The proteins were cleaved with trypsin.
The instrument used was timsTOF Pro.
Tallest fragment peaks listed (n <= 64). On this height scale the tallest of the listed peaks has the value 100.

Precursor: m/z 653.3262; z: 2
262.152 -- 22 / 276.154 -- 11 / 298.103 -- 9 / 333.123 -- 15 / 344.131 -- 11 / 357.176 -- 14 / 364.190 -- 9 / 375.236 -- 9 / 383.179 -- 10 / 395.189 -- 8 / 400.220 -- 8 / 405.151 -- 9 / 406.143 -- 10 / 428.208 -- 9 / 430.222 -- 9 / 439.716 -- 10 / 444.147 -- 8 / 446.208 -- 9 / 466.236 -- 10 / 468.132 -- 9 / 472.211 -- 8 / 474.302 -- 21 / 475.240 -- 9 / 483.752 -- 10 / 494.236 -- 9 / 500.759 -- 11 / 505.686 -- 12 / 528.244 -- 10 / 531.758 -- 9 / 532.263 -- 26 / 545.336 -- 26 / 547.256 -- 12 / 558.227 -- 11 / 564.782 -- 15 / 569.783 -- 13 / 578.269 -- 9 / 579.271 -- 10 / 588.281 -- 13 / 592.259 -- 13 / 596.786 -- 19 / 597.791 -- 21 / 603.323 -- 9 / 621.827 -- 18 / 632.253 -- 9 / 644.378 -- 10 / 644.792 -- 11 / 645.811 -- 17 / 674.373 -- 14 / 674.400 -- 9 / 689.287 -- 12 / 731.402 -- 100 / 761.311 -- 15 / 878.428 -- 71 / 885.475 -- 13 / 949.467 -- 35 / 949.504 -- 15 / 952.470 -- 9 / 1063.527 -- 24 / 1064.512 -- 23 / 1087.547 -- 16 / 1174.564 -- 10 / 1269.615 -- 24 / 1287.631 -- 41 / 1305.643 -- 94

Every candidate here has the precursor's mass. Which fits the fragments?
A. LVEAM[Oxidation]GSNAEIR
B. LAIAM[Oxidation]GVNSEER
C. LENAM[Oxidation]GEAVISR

C, sequence LENAM[Oxidation]GEAVISR.

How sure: 0.99
Peaks accounted for: 262.152 is y2 | 333.123 is int NAM[Oxidation] | 357.176 is b3 | 375.236 is y3 | 400.220 is a4 | 428.208 is b4 | 439.716 is y8 2+ | 466.236 is y9-H2O 2+ | 474.302 is y4 | 475.240 is y9 2+ | 532.263 is y10 2+ | 545.336 is y5 | 558.227 is b5-NH3 | 564.782 is y11-CH4SO 2+ | 588.281 is y11-NH3 2+ | 596.786 is y11 2+ | 674.373 is y6 | 731.402 is y7 | 761.311 is b7 | 878.428 is y8 | 885.475 is y9-CH4SO | 949.467 is y9 | 1063.527 is y10 | 1174.564 is y11-H2O | 1305.643 is prec